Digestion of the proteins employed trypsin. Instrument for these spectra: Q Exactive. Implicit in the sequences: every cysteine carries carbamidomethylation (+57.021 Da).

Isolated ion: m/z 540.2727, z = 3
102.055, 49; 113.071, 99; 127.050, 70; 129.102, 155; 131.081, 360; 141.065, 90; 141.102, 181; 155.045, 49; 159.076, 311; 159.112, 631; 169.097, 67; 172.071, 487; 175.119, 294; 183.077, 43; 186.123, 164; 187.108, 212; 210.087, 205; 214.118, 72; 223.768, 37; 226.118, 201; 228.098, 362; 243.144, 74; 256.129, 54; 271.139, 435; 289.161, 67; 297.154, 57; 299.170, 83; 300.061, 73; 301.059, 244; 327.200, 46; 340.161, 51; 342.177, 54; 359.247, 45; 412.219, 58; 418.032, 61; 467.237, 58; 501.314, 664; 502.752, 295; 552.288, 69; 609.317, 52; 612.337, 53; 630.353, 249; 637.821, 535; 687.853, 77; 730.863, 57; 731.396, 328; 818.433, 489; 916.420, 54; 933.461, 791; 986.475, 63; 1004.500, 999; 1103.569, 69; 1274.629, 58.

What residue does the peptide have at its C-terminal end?
R = arginine.

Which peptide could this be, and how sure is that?
ASSVGNVADSTEPTKR (confidence 99%)

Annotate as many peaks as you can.
y(1) +R (175.119), y(4) +PTK (501.314), y(5) +E (630.353), y(6) +T (731.396), y(7) +S (818.433), y(8) +D (933.461), y(8)^2 (467.237), y(9) +A (1004.500), y(9)^2 (502.752), y(10) +V (1103.569), y(10)^2 (552.288), y(11)^2 +N (609.317), y(12) +G (1274.629), y(12)^2 (637.821), y(14)^2 +SV (730.863), b(2) +AS (159.076), b(2)-18 (141.065), b(3)-18 (228.098), a(2) (131.081), int. SV-28 (159.112), int. SV-18 (169.097), int. GN (172.071), int. NV-28 (186.123), int. SV (187.108), int. NV (214.118), int. VGN (271.139), int. PTK (327.200), int. GNVA (342.177), imm(E) (102.055)